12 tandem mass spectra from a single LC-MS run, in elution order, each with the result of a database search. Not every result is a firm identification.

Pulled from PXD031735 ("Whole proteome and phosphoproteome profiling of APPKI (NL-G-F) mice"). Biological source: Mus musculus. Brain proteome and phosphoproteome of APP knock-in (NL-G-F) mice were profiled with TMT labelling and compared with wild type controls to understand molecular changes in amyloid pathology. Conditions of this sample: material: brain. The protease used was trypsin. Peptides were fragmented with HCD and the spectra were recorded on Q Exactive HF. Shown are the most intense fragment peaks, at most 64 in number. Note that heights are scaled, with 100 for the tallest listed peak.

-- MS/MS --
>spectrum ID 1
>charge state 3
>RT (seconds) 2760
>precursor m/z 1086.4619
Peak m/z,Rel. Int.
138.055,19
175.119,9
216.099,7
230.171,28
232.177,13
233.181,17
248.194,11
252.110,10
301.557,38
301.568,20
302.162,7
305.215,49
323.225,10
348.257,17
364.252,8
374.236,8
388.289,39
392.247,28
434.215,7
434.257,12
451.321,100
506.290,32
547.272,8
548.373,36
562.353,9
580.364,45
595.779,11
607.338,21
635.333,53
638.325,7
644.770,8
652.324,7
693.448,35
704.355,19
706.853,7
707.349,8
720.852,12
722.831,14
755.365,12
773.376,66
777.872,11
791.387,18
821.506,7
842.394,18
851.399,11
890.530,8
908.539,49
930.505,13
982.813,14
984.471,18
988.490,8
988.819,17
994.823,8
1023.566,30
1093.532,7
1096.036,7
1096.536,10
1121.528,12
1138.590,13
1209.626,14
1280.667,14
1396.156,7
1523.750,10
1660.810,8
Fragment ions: no assignments
Peptide candidates: unknown

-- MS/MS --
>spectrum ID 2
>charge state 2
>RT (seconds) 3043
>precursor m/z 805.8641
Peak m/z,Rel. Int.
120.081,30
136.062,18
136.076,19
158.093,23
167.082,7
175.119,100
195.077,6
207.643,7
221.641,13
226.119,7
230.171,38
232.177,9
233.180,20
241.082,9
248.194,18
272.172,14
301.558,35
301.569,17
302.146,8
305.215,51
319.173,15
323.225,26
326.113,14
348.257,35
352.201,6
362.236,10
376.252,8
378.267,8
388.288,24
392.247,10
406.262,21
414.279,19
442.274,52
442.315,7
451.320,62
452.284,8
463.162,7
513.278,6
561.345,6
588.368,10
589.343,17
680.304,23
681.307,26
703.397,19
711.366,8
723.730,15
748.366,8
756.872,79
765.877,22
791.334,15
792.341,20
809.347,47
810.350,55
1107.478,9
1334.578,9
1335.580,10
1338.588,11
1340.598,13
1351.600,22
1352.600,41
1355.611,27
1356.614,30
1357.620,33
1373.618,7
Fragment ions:
175.119	y1
319.173	y3
680.304	y6
809.347	y7
406.262	b1
158.093	y1-NH3
302.146	y3-NH3
463.162	y4-NH3
791.334	y7-H2O
588.368	b3-H3PO4
703.397	b4-H3PO4
378.267	a1
305.215	cleaved tag
681.307	y6 M+1
792.341	y7-H2O M+1
810.350	y7 M+1
Peptide candidates: {"[+304.2071]-TLS[+79.9663]DESLC[+58.0055]SGR with an M+1 precursor": "very likely, 90%"}

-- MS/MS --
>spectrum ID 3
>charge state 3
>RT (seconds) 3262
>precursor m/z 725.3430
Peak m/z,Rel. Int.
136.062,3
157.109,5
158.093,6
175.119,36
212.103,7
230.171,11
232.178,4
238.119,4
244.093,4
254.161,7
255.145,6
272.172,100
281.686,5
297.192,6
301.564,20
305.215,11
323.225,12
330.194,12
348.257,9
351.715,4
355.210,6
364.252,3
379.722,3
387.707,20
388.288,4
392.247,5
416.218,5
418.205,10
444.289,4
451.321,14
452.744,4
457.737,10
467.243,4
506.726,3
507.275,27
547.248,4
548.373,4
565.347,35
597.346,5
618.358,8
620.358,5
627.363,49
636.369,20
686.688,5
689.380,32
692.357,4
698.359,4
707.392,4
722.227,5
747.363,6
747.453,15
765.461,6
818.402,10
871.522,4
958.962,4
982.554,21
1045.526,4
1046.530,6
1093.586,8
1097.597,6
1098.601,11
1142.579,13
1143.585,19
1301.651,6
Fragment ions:
175.119	y1
418.205	y3
547.248	y4
747.363	y6
818.402	y7
1045.526	y10
1142.579	y11
157.109	y1-H2O
158.093	y1-NH3
457.737	y8-NH3²⁺
330.194	b3-H3PO4²⁺
387.707	b4-H3PO4²⁺
416.218	b5-H3PO4²⁺
506.726	b6-H2O²⁺
212.103	int(PGG)
305.215	cleaved tag
1046.530	y10 M+1
1143.585	y11 M+1
Peptide candidates: {"(+304.21)-RES(+79.97)DGTPGGLASLENER with an M+2 precursor": "likely, 75%", "anything else": "long shot, 25%"}

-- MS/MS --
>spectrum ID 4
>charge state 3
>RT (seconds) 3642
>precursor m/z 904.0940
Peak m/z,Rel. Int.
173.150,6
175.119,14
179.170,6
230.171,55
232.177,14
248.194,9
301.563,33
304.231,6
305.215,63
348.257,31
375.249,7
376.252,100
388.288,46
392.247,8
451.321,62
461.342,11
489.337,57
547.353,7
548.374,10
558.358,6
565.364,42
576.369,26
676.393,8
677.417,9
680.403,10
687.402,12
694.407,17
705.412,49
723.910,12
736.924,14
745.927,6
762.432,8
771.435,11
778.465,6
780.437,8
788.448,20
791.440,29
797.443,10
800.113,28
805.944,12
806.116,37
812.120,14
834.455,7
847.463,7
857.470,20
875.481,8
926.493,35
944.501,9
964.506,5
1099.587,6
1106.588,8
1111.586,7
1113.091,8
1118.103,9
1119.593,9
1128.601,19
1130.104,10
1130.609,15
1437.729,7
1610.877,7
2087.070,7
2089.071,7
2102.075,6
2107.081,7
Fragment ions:
451.321	y1
565.364	y2
694.407	y3
857.470	y4
376.252	b1
489.337	b2
576.369	b3
705.412	b4
547.353	y2-H2O
676.393	y3-H2O
926.493	y5-H3PO4
736.924	y7-H3PO4²⁺
558.358	b3-H2O
687.402	b4-H2O
788.448	b5-H2O
875.481	b6-H3PO4
348.257	a1
461.342	a2
548.374	a3
677.417	a4
305.215	cleaved tag
Peptide candidates: {"(+304.21)-ALSETS(+79.97)S(+79.97)NK(+304.21)S(+79.97)YENK(+304.21)": "long shot, 30%", "(+304.21)-ALSET(+79.97)SS(+79.97)NK(+304.21)S(+79.97)YENK(+304.21)": "long shot, 30%", "(+304.21)-ALSET(+79.97)S(+79.97)S(+79.97)NK(+304.21)SYENK(+304.21)": "long shot, 20%", "(+304.21)-ALSET(+79.97)S(+79.97)SNK(+304.21)S(+79.97)YENK(+304.21)": "long shot, 15%"}
The peaks do not settle the modification site.

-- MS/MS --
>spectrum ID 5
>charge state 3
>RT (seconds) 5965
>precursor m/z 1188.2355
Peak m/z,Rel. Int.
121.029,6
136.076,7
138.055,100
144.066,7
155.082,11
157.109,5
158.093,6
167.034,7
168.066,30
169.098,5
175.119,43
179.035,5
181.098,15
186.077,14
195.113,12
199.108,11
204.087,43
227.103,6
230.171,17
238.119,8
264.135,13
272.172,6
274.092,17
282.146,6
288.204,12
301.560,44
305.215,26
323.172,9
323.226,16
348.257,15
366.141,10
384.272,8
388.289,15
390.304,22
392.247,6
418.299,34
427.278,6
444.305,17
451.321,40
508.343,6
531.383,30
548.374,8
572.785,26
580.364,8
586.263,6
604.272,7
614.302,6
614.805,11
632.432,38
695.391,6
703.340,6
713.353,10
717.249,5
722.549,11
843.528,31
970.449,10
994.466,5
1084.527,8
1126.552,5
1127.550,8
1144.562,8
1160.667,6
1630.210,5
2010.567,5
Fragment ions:
175.119	y1
444.305	y3
1144.562	y9
572.785	y9²⁺
418.299	b1
531.383	b2
632.432	b3
843.528	b5
1160.667	b8
157.109	y1-H2O
158.093	y1-NH3
427.278	y3-NH3
1126.552	y9-H2O
614.302	y10-H3PO4²⁺
713.353	y12-H3PO4²⁺
390.304	a1
586.263	int(PNPGYG)
604.272	int(PGYGTQ)
136.076	imm. Y
305.215	cleaved tag
614.805	y10-H3PO4²⁺ M+1
1127.550	y9-H2O M+1
Peptide candidates: {"(+304.21)-LLTPNPGYGTQVGTS(+79.97)PAPTT(+79.97)PTEEEDLRR with an M+1 precursor": "toss-up, 45%", "(+304.21)-LLTPNPGYGT(+79.97)QVGTSPAPTT(+79.97)PTEEEDLRR with an M+1 precursor": "long shot, 25%", "(+304.21)-LLTPNPGYGTQVGT(+79.97)SPAPTT(+79.97)PTEEEDLRR with an M+1 precursor": "long shot, 15%", "anything else": "long shot, 15%"}
The peaks do not settle the modification site.

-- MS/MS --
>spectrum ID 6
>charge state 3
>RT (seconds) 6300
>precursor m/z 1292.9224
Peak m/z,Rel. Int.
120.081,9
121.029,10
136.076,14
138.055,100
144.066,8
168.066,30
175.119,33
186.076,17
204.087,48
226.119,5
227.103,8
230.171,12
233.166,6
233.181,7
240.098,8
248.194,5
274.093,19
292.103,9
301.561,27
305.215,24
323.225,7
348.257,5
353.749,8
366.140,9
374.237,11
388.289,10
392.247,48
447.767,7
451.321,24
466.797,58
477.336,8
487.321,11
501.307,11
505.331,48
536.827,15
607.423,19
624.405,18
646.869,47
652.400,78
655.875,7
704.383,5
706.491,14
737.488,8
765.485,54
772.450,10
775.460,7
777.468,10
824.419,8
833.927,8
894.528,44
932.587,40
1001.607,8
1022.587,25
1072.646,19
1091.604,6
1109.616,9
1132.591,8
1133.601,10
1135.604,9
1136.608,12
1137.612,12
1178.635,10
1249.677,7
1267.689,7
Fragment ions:
175.119	y1
607.423	y2
706.491	y3
353.749	y3²⁺
932.587	y5
466.797	y5²⁺
392.247	b1
505.331	b2
652.400	b3
765.485	b4
894.528	b5
1022.587	b6
1109.616	b7
1267.689	b9
1001.607	y6-H3PO4
501.307	y6-H3PO4²⁺
1072.646	y7-H3PO4
536.827	y7-H3PO4²⁺
646.869	y9-H3PO4²⁺
704.383	y10-H3PO4²⁺
487.321	b2-H2O
1091.604	b7-H2O
1178.635	b8-H2O
1249.677	b9-H2O
477.336	a2
624.405	a3
737.488	a4
227.103	int(PE)
120.081	imm. F
136.076	imm. Y
305.215	cleaved tag
Peptide candidates: {"(+304.21)-SLFLEQSSAGQYTNS(+79.97)DEEDGYAS(+79.97)PEVK(+304.21)R with an M+1 precursor": "toss-up, 40%", "(+304.21)-SLFLEQSSAGQYT(+79.97)NSDEEDGYAS(+79.97)PEVK(+304.21)R with an M+1 precursor": "long shot, 25%", "(+304.21)-SLFLEQSSAGQY(+79.97)TNSDEEDGYAS(+79.97)PEVK(+304.21)R with an M+1 precursor": "long shot, 25%", "(+304.21)-SLFLEQSS(+79.97)AGQYTNSDEEDGYAS(+79.97)PEVK(+304.21)R with an M+1 precursor": "long shot, 10%"}
The peaks do not settle the modification site.

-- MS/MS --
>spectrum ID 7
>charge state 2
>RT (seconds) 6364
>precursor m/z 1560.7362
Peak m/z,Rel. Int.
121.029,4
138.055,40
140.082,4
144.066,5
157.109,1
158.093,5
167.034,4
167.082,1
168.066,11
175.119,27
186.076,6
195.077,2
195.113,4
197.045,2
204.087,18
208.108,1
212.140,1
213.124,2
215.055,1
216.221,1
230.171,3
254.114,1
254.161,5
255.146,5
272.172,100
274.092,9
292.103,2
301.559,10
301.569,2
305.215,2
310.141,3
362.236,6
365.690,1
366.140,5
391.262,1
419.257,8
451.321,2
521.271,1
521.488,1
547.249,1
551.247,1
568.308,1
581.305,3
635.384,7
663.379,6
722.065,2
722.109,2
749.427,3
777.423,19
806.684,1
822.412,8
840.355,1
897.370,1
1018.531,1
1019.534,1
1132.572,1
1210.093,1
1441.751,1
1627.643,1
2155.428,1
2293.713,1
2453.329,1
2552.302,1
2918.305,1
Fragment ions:
175.119	y1
272.172	y2
581.305	y5
822.412	y8
362.236	b1
419.257	b2
663.379	b4
777.423	b5
1018.531	b8
1132.572	b10
157.109	y1-H2O
158.093	y1-NH3
254.161	y2-H2O
255.146	y2-NH3
391.262	a2
635.384	a4
749.427	a5
195.113	int(PP)
310.141	int(PPD)
305.215	cleaved tag
1019.534	b8 M+1
Peptide candidates: {"(+304.21)-GGPFNPGSGGPLPASS(+79.97)PSSFDGPSPPDPR with an M+1 precursor": "toss-up, 50%", "(+304.21)-GGPFNPGSGGPLPASSPSS(+79.97)FDGPSPPDPR with an M+1 precursor": "long shot, 15%", "(+304.21)-GGPFNPGSGGPLPASSPS(+79.97)SFDGPSPPDPR with an M+1 precursor": "long shot, 15%", "(+304.21)-GGPFNPGSGGPLPAS(+79.97)SPSSFDGPSPPDPR with an M+1 precursor": "long shot, 10%"}
The peaks do not settle the modification site.

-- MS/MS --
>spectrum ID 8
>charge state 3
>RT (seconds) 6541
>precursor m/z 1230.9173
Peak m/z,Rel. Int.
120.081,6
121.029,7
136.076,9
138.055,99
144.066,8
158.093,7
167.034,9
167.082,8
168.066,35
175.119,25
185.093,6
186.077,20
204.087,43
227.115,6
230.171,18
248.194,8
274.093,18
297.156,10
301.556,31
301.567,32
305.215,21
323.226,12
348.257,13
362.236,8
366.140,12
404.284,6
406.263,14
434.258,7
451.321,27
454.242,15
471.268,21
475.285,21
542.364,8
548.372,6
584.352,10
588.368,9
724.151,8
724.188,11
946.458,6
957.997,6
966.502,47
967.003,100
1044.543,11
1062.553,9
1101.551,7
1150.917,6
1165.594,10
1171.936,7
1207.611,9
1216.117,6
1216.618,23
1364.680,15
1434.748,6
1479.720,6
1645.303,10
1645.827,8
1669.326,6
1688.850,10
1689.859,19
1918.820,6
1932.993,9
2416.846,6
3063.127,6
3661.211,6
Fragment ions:
175.119	y1
471.268	y4
584.352	y5
1364.680	y13
1688.850	y16
966.502	y18²⁺
1216.117	y23²⁺
406.263	b1
158.093	y1-NH3
454.242	y4-NH3
957.997	y18-NH3²⁺
1207.611	y23-NH3²⁺
475.285	b2-H3PO4
588.368	b3-H3PO4
297.156	int(PAQ)
120.081	imm. F
136.076	imm. Y
305.215	cleaved tag
967.003	y18²⁺ M+1
1216.618	y23²⁺ M+1
1689.859	y16 M+1
Peptide candidates: {"(+304.21)-TS(+79.97)LGSGFGS(+79.97)PSVTDSRPLNPSAYSSSTLPAQR with an M+2 precursor": "toss-up, 55%", "(+304.21)-TS(+79.97)LGS(+79.97)GFGSPSVTDSRPLNPSAYSSSTLPAQR with an M+2 precursor": "long shot, 15%", "(+304.21)-TSLGS(+79.97)GFGS(+79.97)PSVTDSRPLNPSAYSSSTLPAQR with an M+2 precursor": "long shot, 10%", "anything else": "long shot, 20%"}
The peaks do not settle the modification site.

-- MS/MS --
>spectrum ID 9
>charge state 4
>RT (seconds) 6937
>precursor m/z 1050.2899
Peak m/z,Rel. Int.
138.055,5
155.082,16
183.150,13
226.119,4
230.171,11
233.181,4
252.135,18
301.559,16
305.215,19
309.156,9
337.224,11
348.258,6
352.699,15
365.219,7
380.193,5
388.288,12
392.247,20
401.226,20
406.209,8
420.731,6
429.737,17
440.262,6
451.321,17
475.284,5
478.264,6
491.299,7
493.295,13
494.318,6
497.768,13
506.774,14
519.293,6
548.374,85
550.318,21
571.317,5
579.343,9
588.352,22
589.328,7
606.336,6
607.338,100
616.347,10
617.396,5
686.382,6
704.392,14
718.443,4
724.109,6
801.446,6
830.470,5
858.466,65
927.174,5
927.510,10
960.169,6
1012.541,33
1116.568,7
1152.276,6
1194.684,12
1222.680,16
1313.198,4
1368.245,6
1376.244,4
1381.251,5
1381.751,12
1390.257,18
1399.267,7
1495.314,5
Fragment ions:
451.321	y1
548.374	y2
927.510	y13²⁺
392.247	b1
493.295	b2
550.318	b3
607.338	b4
704.392	b5
801.446	b6
858.466	b7
1012.541	b9
1222.680	b11
617.396	y3-H3PO4
718.443	y4-H3PO4
494.318	y6-H3PO4²⁺
475.284	b2-H2O
589.328	b4-H2O
686.382	b5-H2O
579.343	a4
830.470	a7
1194.684	a11
155.082	int(GP)
226.119	int(PQ)
252.135	int(GPP)
309.156	int(GGPP)
365.219	int(PGPL)
380.193	int(PGPQ)
406.209	int(PPGPG)
519.293	int(PGPGPL)
305.215	cleaved tag
Peptide candidates: {"(+304.21)-STGGPPGPGPLPGPQGLSSSSGS(+79.97)RELLGAELRTS(+79.97)PK(+304.21) with an M+1 precursor": "long shot, 25%", "(+304.21)-STGGPPGPGPLPGPQGLSS(+79.97)SSGSRELLGAELRTS(+79.97)PK(+304.21) with an M+1 precursor": "long shot, 15%", "(+304.21)-STGGPPGPGPLPGPQGLS(+79.97)SSSGSRELLGAELRTS(+79.97)PK(+304.21) with an M+1 precursor": "long shot, 15%", "(+304.21)-STGGPPGPGPLPGPQGLSSSS(+79.97)GSRELLGAELRTS(+79.97)PK(+304.21) with an M+1 precursor": "long shot, 15%", "anything else": "long shot, 30%"}
The peaks do not settle the modification site.

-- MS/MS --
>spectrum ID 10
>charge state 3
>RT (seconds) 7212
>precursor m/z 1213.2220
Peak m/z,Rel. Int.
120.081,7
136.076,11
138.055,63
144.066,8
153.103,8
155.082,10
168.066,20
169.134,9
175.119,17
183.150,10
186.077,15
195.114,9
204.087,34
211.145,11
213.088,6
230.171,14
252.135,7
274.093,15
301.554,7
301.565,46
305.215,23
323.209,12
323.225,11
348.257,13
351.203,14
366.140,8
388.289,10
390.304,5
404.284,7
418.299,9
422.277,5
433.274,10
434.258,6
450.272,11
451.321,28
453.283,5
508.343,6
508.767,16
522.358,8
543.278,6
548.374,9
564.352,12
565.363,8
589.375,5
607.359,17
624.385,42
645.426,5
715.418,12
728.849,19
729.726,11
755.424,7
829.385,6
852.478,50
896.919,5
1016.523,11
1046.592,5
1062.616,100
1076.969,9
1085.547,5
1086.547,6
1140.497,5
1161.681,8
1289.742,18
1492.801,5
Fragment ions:
175.119	y1
624.385	y6
755.424	y7
852.478	y8
1062.616	y10
1161.681	y11
1289.742	y13
433.274	b1
589.375	b2
453.283	y4-NH3
607.359	y6-NH3
715.418	b4-H3PO4
1016.523	b6-H3PO4
508.767	b6-H3PO4²⁺
252.135	int(PGP)
351.203	int(PGPV)
450.272	int(PGPVV)
136.076	imm. Y
305.215	cleaved tag
Peptide candidates: {"(+304.21)-QRGS(+79.97)WDS(+79.97)QQDGSGYESDGAVPLPMPGPVVR with an M+1 precursor": "long shot, 30%", "(+304.21)-QRGS(+79.97)WDSQQDGS(+79.97)GYESDGAVPLPMPGPVVR with an M+1 precursor": "long shot, 20%", "(+304.21)-QRGS(+79.97)WDSQQDGSGY(+79.97)ESDGAVPLPMPGPVVR with an M+1 precursor": "long shot, 20%", "(+304.21)-QRGS(+79.97)WDSQQDGSGYES(+79.97)DGAVPLPMPGPVVR with an M+1 precursor": "long shot, 15%"}
The peaks do not settle the modification site.

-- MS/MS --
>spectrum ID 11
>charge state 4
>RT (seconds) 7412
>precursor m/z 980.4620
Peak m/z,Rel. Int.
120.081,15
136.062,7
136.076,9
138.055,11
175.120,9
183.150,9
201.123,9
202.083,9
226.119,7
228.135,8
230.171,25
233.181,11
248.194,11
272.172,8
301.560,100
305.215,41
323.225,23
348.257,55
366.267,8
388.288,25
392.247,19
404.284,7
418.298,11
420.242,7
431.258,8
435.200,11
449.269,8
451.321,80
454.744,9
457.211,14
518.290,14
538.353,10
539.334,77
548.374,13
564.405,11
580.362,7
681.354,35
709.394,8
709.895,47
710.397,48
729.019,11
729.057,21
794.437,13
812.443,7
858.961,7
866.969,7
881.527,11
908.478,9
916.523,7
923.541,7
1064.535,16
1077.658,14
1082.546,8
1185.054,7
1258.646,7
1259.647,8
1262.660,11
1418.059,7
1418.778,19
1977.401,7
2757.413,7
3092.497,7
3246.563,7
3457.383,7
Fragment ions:
451.321	y1
564.405	y2
1077.658	y6
539.334	y6²⁺
1418.778	y9
709.895	y9²⁺
392.247	b1
449.269	b2
858.961	y12-NH3²⁺
431.258	b2-H2O
518.290	b3-H3PO4
681.354	b4-H3PO4
794.437	b5-H3PO4
908.478	b6-H3PO4
1082.546	b8-H3PO4
136.076	imm. Y
305.215	cleaved tag
710.397	y9²⁺ M+1
Peptide candidates: {"(+304.21)-SGS(+79.97)YLNSSINS(+79.97)AWSEHSLDPEDIRDELK(+304.21) with an M+1 precursor": "long shot, 30%", "(+304.21)-SGS(+79.97)YLNSSINSAWS(+79.97)EHSLDPEDIRDELK(+304.21) with an M+1 precursor": "long shot, 30%", "(+304.21)-SGS(+79.97)YLNSSINSAWSEHS(+79.97)LDPEDIRDELK(+304.21) with an M+1 precursor": "long shot, 25%", "anything else": "long shot, 15%"}
The peaks do not settle the modification site.

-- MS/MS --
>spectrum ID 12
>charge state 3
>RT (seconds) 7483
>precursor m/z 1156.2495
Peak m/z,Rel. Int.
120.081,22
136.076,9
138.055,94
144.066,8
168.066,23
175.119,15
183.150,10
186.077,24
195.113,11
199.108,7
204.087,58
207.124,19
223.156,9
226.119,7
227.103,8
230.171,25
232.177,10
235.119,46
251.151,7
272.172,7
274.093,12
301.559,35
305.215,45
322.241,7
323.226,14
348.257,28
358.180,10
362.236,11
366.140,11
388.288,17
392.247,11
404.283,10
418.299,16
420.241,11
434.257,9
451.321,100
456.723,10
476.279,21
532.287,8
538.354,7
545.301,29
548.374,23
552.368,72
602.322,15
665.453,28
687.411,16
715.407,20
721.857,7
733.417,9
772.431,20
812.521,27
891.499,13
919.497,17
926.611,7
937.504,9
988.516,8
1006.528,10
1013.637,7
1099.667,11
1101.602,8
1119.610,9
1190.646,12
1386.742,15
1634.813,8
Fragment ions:
451.321	y1
552.368	y2
665.453	y3
812.521	y4
1099.667	y7
1386.742	y10
362.236	b1
476.279	b2
545.301	b3-H3PO4
602.322	b4-H3PO4
715.407	b5-H3PO4
772.431	b6-H3PO4
919.497	b7-H3PO4
1006.528	b8-H3PO4
1119.610	b9-H3PO4
1190.646	b10-H3PO4
1634.813	b15-H3PO4
120.081	imm. F
305.215	cleaved tag
Peptide candidates: {"(+304.21)-GNS(+79.97)GLGFSIAGGTDNPHIGDDSSIFITK(+304.21) with an M+1 precursor": "very likely, 95%"}
Modifications: a TMTpro tag on the N-terminus, phosphorylation on S3 and a TMTpro tag on K28